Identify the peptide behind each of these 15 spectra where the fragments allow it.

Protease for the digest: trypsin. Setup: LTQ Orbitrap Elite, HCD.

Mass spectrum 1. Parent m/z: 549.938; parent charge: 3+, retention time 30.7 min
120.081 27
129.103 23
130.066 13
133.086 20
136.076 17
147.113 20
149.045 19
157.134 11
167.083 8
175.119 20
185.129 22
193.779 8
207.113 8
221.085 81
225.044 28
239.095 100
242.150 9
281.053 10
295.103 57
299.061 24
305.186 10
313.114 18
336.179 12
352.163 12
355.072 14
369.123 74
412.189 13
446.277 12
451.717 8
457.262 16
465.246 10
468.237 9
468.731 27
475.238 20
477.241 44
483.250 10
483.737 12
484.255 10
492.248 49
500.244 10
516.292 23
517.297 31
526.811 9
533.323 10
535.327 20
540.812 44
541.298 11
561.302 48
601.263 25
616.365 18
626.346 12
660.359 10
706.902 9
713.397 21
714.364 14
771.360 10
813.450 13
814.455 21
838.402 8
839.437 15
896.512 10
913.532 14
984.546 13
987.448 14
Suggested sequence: DRVDDLGTDVDSIAR selected as M+1
Conf.: strong
Fragment annotation:
- 175.119: y1
- 446.277: y4
- 561.302: y5
- 660.359: y6
- 601.263: b5
- 771.360: b7
- 987.448: b9

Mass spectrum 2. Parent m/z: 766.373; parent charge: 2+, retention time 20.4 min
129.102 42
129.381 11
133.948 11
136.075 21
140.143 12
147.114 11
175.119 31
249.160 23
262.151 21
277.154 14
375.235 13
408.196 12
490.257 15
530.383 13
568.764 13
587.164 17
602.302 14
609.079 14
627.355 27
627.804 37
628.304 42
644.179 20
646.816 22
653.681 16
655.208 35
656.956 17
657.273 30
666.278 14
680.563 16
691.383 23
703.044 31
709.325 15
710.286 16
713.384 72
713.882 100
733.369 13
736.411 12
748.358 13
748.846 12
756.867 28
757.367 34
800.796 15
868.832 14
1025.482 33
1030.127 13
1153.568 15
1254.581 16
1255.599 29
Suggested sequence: LYTQYEKDDSIR selected as M+1
Conf.: very strong
Fragment annotation:
- 175.119: y1
- 375.235: y3
- 490.257: y4
- 1025.482: y8
- 1153.568: y9
- 1254.581: y10
- 627.804: y10^2
- 709.325: y11^2
- 277.154: b2
- 568.764: y9-17^2
- 249.160: a2
- 756.867: parent-18^2
- 757.367: parent-17^2
- 136.075: Imm-Y
- 628.304: y10^2 isotope

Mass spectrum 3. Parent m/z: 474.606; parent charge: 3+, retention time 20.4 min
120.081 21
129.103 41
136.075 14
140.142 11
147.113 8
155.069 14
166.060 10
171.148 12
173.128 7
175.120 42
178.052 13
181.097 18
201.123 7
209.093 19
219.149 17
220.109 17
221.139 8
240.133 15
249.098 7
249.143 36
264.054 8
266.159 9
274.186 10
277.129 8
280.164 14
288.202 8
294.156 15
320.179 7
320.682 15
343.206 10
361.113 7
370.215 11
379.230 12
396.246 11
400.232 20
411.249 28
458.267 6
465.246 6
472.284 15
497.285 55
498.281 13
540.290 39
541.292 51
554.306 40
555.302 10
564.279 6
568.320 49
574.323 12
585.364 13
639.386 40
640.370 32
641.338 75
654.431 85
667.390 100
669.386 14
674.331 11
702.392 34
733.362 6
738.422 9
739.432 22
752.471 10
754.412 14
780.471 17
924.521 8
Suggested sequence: RPVSGAVLSGPGPAR selected as M+1
Conf.: very strong
Fragment annotation:
- 175.120: y1
- 343.206: y3
- 400.232: y4
- 554.306: y6
- 641.338: y7
- 754.412: y8
- 497.285: b5
- 249.143: b5^2
- 568.320: b6
- 667.390: b7
- 780.471: b8
- 924.521: b10

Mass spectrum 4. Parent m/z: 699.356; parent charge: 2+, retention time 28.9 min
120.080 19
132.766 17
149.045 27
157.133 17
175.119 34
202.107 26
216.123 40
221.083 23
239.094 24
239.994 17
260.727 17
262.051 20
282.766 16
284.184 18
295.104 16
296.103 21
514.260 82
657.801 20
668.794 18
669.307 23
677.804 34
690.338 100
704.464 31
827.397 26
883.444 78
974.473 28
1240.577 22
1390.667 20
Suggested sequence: RELDNAQFFTR selected as M+1
Conf.: very strong
Fragment annotation:
- 175.119: y1
- 883.444: y7
- 1240.577: y10
- 514.260: b4
- 827.397: b7
- 974.473: b8
- 690.338: parent-17^2
- 120.080: Imm-F

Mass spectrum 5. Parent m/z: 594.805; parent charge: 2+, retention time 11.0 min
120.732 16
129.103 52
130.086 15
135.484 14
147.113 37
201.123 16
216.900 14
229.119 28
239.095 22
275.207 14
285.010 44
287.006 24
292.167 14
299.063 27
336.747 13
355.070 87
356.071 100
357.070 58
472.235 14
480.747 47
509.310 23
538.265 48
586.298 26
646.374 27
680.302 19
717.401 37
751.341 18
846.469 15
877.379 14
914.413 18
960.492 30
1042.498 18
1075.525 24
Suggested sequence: LDNQ[Deamidated]AHAYKK
Conf.: strong
Alternative assignments: LDN[Deamidated]QAHAYKK, very weak
Same sequence; the site is what is uncertain.
Fragment annotation (first sequence):
- 147.113: y1
- 275.207: y2
- 509.310: y4
- 646.374: y5
- 717.401: y6
- 960.492: y8
- 480.747: y8^2
- 1075.525: y9
- 538.265: y9^2
- 229.119: b2
- 680.302: b6
- 751.341: b7
- 914.413: b8
- 1042.498: b9
- 129.103: y1-18
- 130.086: y1-17
- 472.235: y8-17^2
- 201.123: a2
- 586.298: parent-17^2
- 292.167: internal-YK

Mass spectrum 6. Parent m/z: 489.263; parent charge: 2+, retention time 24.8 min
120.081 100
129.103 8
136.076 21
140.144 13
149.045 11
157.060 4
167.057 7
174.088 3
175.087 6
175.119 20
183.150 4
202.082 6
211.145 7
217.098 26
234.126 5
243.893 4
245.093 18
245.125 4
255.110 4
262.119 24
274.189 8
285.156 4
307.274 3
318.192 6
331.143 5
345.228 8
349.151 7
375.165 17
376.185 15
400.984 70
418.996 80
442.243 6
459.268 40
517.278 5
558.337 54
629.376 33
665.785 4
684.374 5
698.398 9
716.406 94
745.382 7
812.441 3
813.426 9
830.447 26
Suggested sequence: FNSAVNAVR
Conf.: very strong
Fragment annotation:
- 175.119: y1
- 274.189: y2
- 345.228: y3
- 459.268: y4
- 558.337: y5
- 629.376: y6
- 716.406: y7
- 830.447: y8
- 262.119: b2
- 349.151: b3
- 442.243: y4-17
- 698.398: y7-18
- 812.441: y8-18
- 813.426: y8-17
- 245.093: b2-17
- 331.143: b3-18
- 234.126: a2
- 174.088: internal-NS-28
- 202.082: internal-NS
- 285.156: internal-AVN
- 120.081: Imm-F

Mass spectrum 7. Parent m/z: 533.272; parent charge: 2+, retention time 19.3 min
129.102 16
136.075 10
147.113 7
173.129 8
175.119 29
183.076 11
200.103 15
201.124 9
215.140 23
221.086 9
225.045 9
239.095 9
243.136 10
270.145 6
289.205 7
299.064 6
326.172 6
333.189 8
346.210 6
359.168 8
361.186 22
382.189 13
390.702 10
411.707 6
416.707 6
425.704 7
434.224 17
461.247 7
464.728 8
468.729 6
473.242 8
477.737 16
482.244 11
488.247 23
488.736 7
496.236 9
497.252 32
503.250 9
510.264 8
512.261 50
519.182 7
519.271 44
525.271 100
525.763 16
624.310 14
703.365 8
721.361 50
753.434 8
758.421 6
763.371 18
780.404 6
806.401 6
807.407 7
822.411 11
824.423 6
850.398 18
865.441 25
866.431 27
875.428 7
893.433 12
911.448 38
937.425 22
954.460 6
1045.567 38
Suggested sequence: ELTPYQSAR selected as M+1
Conf.: very strong
Fragment annotation:
- 175.119: y1
- 333.189: y3
- 461.247: y4
- 624.310: y5
- 721.361: y6
- 361.186: y6^2
- 822.411: y7
- 411.707: y7^2
- 243.136: b2
- 326.172: b3-18
- 215.140: a2
- 136.075: Imm-Y

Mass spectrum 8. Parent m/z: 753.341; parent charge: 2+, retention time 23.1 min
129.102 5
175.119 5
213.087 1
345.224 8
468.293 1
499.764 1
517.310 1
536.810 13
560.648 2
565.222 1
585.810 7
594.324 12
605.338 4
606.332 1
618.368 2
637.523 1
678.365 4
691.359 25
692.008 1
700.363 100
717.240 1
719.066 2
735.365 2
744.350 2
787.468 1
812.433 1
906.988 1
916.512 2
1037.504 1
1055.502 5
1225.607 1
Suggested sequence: GYDGDWH[Carbamidomethyl]TAVATR
Conf.: weak
Fragment annotation:
- 175.119: y1
- 517.310: y5
- 812.433: y7
- 499.764: y8^2

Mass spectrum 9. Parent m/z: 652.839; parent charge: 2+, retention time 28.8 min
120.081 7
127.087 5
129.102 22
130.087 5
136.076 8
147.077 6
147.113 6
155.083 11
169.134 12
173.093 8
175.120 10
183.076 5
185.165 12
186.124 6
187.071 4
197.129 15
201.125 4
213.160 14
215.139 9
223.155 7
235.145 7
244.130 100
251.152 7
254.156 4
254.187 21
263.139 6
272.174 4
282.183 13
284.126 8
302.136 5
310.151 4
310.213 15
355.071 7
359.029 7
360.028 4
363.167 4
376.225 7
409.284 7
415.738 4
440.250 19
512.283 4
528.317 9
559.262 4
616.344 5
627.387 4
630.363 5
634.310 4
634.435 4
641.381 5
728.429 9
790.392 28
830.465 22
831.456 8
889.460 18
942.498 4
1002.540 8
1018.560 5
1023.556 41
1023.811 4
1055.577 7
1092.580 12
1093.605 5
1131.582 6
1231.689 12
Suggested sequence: ATELVC[Carbamidomethyl]NEIVR selected as M+1
Conf.: very strong
Fragment annotation:
- 175.120: y1
- 630.363: y5
- 790.392: y6
- 889.460: y7
- 1002.540: y8
- 1131.582: y9
- 173.093: b2
- 302.136: b3
- 155.083: b2-18
- 284.126: b3-18

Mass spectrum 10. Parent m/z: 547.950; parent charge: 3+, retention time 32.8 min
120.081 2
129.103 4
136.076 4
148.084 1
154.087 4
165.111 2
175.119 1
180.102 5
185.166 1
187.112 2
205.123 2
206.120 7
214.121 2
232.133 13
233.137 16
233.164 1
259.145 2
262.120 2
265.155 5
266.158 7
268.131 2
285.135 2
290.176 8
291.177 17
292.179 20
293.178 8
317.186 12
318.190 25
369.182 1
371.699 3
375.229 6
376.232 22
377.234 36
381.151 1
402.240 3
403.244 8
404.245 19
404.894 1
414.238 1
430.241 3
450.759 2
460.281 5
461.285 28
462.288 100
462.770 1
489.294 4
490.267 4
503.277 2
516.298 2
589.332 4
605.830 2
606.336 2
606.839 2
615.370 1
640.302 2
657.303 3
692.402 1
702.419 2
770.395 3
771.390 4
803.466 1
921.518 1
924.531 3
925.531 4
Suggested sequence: FHFHAPPTYLASPR selected as M+1
Conf.: weak
Fragment annotation:
- 175.119: y1
- 430.241: y4
- 285.135: b2
- 640.302: b5
- 369.182: b6^2
- 120.081: Imm-F
- 136.076: Imm-Y

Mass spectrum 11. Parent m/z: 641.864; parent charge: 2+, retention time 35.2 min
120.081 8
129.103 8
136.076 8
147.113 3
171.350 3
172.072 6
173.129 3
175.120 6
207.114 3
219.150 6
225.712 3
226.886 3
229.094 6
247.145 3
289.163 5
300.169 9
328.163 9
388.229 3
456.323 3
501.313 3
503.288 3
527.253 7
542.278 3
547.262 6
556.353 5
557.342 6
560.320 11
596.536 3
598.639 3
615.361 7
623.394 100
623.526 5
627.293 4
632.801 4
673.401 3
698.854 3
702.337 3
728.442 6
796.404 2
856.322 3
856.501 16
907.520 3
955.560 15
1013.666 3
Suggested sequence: [Carbamidomethyl]-GGGVVQLNLVNR
Conf.: moderate
Fragment annotation:
- 175.120: y1
- 289.163: y2
- 388.229: y3
- 501.313: y4
- 615.361: y5
- 728.442: y6
- 856.501: y7
- 955.560: y8
- 172.072: b2
- 229.094: b3
- 328.163: b4
- 300.169: a4

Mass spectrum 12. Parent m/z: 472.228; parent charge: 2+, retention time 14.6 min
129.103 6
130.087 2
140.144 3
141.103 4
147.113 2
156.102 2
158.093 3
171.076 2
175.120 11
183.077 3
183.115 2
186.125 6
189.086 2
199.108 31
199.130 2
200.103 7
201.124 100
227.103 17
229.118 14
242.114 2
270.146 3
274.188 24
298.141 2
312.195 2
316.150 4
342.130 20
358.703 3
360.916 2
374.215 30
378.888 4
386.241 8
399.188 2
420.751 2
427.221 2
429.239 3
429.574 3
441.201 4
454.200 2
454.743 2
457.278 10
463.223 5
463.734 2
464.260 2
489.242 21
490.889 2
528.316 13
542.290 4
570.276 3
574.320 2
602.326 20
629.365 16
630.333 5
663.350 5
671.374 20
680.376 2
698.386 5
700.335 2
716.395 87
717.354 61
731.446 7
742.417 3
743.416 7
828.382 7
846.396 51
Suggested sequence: PEDLDGAAR
Conf.: strong
Alternative assignments: PEDIDQAR, very weak
Different peptides fit this precursor.
Fragment annotation (first sequence):
- 175.120: y1
- 374.215: y4
- 489.242: y5
- 602.326: y6
- 717.354: y7
- 846.396: y8
- 227.103: b2
- 342.130: b3
- 158.093: y1-17
- 828.382: y8-18
- 199.108: a2
- 463.223: parent-18^2
- 200.103: internal-GAA

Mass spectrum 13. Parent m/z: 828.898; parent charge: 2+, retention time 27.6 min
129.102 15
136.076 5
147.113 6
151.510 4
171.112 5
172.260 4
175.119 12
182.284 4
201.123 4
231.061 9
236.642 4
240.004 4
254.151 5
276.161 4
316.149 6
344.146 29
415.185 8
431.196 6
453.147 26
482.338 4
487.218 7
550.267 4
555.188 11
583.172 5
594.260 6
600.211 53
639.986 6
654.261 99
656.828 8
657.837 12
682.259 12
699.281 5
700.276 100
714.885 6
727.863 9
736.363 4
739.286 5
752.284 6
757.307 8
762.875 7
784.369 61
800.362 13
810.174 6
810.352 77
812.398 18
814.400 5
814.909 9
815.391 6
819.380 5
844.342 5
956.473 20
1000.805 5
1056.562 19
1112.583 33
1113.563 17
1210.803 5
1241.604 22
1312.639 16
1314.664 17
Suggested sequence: DDLAEGVYNEQFKK selected as M+1
Conf.: moderate
Fragment annotation:
- 147.113: y1
- 956.473: y7
- 1112.583: y9
- 1241.604: y10
- 1312.639: y11
- 656.828: y11^2
- 231.061: b2
- 344.146: b3
- 415.185: b4
- 129.102: y1-18
- 316.149: a3
- 819.380: parent-18^2
- 136.076: Imm-Y

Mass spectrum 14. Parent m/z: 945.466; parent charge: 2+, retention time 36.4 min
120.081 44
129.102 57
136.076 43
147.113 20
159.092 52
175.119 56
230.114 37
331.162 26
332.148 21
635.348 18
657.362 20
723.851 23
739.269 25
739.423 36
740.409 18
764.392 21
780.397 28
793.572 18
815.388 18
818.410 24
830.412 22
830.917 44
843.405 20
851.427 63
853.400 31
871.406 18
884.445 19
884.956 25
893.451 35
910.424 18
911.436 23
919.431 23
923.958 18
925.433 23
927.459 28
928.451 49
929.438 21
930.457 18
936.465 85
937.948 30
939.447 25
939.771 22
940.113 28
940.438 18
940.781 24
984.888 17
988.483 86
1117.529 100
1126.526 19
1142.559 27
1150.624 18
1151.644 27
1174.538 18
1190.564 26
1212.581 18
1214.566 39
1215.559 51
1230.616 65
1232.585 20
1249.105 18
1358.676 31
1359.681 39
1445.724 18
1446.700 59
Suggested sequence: TQTLSQ[Deamidated]LEHSEAFIER
Conf.: moderate
Fragment annotation:
- 175.119: y1
- 635.348: y5
- 764.392: y6
- 851.427: y7
- 988.483: y8
- 1117.529: y9
- 1230.616: y10
- 1446.700: y12
- 723.851: y12^2
- 780.397: y13^2
- 830.917: y14^2
- 230.114: b2
- 331.162: b3
- 1126.526: b10
- 1212.581: y10-18
- 884.445: b8-18
- 936.465: parent-18^2
- 120.081: Imm-F

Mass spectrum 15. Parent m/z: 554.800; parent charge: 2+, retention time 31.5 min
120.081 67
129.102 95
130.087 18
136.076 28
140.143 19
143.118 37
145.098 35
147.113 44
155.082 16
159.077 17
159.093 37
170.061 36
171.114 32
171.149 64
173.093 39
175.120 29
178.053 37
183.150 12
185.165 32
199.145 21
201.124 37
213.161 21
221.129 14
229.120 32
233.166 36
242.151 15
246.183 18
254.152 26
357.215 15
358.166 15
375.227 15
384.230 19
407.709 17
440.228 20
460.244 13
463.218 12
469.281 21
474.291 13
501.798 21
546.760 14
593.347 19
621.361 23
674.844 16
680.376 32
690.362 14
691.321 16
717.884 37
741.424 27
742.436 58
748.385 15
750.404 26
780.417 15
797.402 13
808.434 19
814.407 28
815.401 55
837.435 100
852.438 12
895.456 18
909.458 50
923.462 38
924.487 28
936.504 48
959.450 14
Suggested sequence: ATVSEFVQ[Deamidated]VK
Conf.: very strong
Fragment annotation:
- 147.113: y1
- 246.183: y2
- 375.227: y3
- 474.291: y4
- 621.361: y5
- 750.404: y6
- 837.435: y7
- 936.504: y8
- 173.093: b2
- 129.102: y1-18
- 130.087: y1-17
- 357.215: y3-18
- 460.244: y8-17^2
- 155.082: b2-18
- 254.152: b3-18
- 145.098: a2
- 463.218: internal-VSEF
- 120.081: Imm-F